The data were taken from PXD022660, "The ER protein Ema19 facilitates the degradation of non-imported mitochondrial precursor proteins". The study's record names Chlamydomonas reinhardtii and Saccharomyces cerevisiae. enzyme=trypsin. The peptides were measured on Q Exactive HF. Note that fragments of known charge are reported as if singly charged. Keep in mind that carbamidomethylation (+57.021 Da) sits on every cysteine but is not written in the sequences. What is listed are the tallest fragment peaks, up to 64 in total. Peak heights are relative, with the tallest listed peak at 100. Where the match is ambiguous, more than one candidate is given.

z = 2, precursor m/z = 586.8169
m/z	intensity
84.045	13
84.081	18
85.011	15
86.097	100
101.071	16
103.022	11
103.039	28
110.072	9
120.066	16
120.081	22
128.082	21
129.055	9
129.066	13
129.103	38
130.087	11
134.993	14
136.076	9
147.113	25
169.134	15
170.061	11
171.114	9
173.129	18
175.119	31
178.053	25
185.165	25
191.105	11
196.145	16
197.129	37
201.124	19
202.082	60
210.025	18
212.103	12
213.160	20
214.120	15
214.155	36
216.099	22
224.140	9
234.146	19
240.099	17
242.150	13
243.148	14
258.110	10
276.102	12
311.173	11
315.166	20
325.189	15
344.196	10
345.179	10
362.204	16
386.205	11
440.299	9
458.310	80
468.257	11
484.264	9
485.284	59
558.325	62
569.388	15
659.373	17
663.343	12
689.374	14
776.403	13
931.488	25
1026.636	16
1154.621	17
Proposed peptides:
1. QLSGQTPVQSK (prob. 0.99)
Formula: C49H85N15O18
Calculated monoisotopic mass: 1171.6197 Da
Error: -0.4 ppm
Matched intensity: 37%
Bond coverage: 7 of 10
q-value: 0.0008
Specificity: one end was not made by the enzyme
Fragment matches:
84.045	13	Imm-Q-17
84.081	18	Imm-K-17
85.011	15	n/a
86.097	100	Imm-L/I
101.071	16	a1
103.022	11	n/a
103.039	28	n/a
110.072	9	n/a
120.066	16	n/a
120.081	22	n/a
128.082	21	n/a
129.055	9	n/a
129.066	13	n/a
129.103	38	y1-18
130.087	11	y1-17
134.993	14	n/a
136.076	9	n/a
147.113	25	y1
169.134	15	n/a
170.061	11	n/a
171.114	9	n/a
173.129	18	n/a
175.119	31	n/a
178.053	25	n/a
185.165	25	n/a
191.105	11	n/a
196.145	16	n/a
197.129	37	n/a
201.124	19	n/a
202.082	60	n/a
210.025	18	n/a
212.103	12	n/a
213.160	20	n/a
214.120	15	n/a
214.155	36	a2
216.099	22	n/a
224.140	9	b2-18
234.146	19	y2
240.099	17	n/a
242.150	13	b2
243.148	14	n/a
258.110	10	n/a
276.102	12	n/a
311.173	11	b3-18
315.166	20	internal-VQS
325.189	15	internal-PVQ
344.196	10	y3-18
345.179	10	y3-17
362.204	16	y3
386.205	11	b4
440.299	9	n/a
458.310	80	n/a
468.257	11	n/a
484.264	9	n/a
485.284	59	n/a
558.325	62	y5
569.388	15	n/a
659.373	17	y6
663.343	12	n/a
689.374	14	n/a
776.403	13	n/a
931.488	25	y9
1026.636	16	n/a
1154.621	17	n/a